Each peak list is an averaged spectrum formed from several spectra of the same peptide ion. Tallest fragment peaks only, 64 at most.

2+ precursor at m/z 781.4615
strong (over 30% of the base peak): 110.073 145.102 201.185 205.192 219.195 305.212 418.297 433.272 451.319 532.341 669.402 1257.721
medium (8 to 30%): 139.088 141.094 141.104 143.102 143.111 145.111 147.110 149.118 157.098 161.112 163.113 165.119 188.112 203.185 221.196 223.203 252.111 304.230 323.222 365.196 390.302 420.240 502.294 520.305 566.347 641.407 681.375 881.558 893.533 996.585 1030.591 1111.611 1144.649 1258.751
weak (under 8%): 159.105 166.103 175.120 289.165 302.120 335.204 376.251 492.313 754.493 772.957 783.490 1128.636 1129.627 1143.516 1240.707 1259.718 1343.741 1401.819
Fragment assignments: 110.073 = immonium H, 305.212 = cleaved tag, 365.196 = internal NHL, 390.302 = a1+, 418.297 = b1+, 451.319 = y1+, 532.341 = b2+, 566.347 = y2+, 641.407 = a3+, 669.402 = b3+, 681.375 = y3+, 772.957 = precursor-NH3++, 881.558 = b5+, 893.533 = y5+, 996.585 = b6+, 1030.591 = y6+, 1111.611 = b7+, 1144.649 = y7+
Hits:
- (itraq8)-LNHLVDDK(itraq8) [0.99]
Mods: an iTRAQ 8-plex tag on the N-terminus and an iTRAQ 8-plex tag on K8
Calculated monoisotopic mass: 1560.9085 Da
Share of listed intensity explained: 34%
Backbone bonds with an ion: 6 of 7
From protein: DNA-directed RNA polymerase subunit beta (rpoB, P0A8V2)
Protein positions: 1235-1242
Species: Escherichia coli

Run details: The sample under study is from Escherichia coli. The method of fragmentation was HCD.